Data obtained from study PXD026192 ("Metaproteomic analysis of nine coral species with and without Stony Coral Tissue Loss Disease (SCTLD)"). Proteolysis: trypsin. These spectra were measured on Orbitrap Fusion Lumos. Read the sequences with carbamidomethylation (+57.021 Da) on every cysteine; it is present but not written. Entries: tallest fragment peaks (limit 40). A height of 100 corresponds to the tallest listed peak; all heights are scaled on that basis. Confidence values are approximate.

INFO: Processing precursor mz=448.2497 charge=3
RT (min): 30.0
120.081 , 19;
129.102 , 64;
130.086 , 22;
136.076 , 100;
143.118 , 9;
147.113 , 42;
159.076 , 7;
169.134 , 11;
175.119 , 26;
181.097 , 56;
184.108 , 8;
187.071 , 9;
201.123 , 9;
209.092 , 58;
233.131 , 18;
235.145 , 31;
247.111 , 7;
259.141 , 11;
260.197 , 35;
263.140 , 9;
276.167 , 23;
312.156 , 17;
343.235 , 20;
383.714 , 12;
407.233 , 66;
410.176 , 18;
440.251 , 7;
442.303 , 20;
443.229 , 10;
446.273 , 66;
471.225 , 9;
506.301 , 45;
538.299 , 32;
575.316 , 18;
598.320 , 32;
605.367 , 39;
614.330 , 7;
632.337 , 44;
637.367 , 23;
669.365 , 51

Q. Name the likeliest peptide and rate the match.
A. GTKPVDLGEGITR (near certain)

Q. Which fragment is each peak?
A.
b2: 159.08
y1: 175.12
y2-NH3: 259.14
y2: 276.17
internal-PVD: 312.16
internal-KPVD: 440.25
y4: 446.27
y5: 575.32
b6: 598.32
y6-H2O: 614.33
y6: 632.34

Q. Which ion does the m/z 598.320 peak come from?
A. m/z 598.320 is identified as b6, representing the first 6 residues (GTKPVD), charge 1+.

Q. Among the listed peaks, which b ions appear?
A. b2 and b6.